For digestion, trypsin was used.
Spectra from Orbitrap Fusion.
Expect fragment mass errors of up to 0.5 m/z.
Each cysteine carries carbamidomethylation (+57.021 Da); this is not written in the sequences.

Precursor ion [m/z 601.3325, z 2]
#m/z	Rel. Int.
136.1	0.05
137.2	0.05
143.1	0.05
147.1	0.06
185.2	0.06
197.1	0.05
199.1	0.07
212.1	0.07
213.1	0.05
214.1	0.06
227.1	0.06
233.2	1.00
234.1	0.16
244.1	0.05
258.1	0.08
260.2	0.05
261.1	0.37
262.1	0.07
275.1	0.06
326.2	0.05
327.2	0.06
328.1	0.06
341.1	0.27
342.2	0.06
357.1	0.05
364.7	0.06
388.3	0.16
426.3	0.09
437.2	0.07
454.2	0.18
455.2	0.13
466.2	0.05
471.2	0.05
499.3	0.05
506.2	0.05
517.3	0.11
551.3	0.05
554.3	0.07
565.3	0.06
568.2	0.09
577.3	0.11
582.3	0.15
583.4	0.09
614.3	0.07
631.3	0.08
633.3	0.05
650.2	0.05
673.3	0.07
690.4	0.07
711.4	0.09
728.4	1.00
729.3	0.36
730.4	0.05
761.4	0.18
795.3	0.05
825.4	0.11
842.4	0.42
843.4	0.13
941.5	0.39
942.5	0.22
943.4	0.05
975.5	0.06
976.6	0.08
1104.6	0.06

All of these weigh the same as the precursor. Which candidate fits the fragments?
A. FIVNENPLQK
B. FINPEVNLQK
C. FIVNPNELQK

Chosen: C (FIVNPNELQK).

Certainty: confident
Interpreted peaks: 147.1 [y1+], 233.2 [a2+], 244.1 [b2-NH3+], 258.1 [y2-NH3+], 261.1 [b2+], 275.1 [y2+], 364.7 [y6++], 388.3 [y3+], 471.2 [y8++], 499.3 [y4-H2O+], 517.3 [y4+], 554.3 [b5-NH3+], 614.3 [y5-NH3+], 631.3 [y5+], 711.4 [y6-NH3+], 728.4 [y6+], 729.3 [y6+ isotope], 825.4 [y7-NH3+], 842.4 [y7+], 843.4 [y7+ isotope], 941.5 [y8+], 942.5 [y8+ isotope]